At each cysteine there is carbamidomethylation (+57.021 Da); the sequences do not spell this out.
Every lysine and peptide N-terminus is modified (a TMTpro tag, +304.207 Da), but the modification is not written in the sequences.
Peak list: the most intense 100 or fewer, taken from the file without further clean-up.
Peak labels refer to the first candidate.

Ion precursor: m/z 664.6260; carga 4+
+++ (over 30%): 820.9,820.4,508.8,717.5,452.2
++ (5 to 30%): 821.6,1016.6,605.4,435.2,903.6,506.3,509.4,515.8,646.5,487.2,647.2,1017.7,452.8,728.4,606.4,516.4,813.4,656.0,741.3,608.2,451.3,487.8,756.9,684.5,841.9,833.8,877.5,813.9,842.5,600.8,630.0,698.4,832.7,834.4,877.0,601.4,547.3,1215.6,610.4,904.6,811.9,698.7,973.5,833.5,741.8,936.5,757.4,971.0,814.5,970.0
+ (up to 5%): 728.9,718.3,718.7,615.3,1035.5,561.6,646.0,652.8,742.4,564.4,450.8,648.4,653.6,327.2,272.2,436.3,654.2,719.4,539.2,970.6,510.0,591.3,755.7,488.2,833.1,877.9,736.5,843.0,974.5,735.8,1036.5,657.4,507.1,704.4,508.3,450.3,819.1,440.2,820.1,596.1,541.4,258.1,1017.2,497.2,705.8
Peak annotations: {"272.2": "y2", "435.2": "y3", "506.3": "y4", "605.4": "y5", "704.4": "y6", "973.5": "y9", "487.2": "y9^2", "515.8": "y10^2", "600.8": "y12^2", "657.4": "y13^2", "820.9": "y16^2", "877.0": "y17^2", "547.3": "b2", "646.5": "b3", "717.5": "b4", "903.6": "b5", "452.2": "b5^2", "1016.6": "b6", "508.8": "b6^2", "728.4": "b10^2", "756.9": "b11^2", "813.4": "b12^2", "436.3": "y3 M+1", "507.1": "y4 M+1", "606.4": "y5 M+1", "718.3": "b4 M+1", "904.6": "b5 M+1", "974.5": "y9 M+1"}
Call: ELVAWLPTQLGLGPGDVVAYPR - high, 99%
Formula: C118[13C]7H196N28[15N]2O33
Stretches of unproven order: E1-L2, P7-Q9, P14-D16, P21-R22

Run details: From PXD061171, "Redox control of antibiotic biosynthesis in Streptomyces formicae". The sample was obtained from Streptomyces formicae. Experimental condition: material: whole-cell biomass; medium: SFM agar; time: 5 days growth. Proteolysis: trypsin. Instrument used: Orbitrap Eclipse. Fragmentation used: CID. Low-resolution MS/MS; allow 0.5 m/z on fragment masses.